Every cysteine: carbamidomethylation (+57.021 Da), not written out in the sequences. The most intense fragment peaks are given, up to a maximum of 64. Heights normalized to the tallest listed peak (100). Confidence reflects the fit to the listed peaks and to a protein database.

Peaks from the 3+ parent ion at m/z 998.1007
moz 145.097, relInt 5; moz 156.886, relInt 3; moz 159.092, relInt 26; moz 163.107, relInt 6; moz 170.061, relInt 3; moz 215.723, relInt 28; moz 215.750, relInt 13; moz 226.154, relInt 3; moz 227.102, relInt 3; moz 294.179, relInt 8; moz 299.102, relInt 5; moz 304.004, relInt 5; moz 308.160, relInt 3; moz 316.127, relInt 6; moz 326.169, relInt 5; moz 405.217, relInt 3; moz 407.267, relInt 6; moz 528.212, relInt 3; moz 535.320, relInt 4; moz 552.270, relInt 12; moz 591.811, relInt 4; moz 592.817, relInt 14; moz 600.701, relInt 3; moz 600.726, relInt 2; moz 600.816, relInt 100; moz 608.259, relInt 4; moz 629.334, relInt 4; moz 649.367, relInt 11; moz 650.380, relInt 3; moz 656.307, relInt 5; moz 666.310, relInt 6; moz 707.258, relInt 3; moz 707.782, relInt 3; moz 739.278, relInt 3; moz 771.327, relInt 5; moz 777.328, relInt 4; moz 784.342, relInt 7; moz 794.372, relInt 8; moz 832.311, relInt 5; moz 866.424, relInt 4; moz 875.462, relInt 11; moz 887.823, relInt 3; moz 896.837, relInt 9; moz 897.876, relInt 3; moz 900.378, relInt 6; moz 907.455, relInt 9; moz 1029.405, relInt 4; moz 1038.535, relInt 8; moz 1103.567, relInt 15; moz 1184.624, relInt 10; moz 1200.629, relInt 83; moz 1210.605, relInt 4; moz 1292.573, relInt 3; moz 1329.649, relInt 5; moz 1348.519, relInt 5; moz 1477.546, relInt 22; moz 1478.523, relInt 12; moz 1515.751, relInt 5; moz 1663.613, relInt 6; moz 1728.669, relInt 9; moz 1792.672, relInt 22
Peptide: none found

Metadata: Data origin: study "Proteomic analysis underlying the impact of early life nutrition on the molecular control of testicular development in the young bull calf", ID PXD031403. The sample material stems from Bos taurus. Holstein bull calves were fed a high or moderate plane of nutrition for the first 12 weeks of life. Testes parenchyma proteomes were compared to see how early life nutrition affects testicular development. Sample conditions: material: testes parenchyma. Protease used: trypsin. Precursors were fragmented using HCD; instrument: Q Exactive.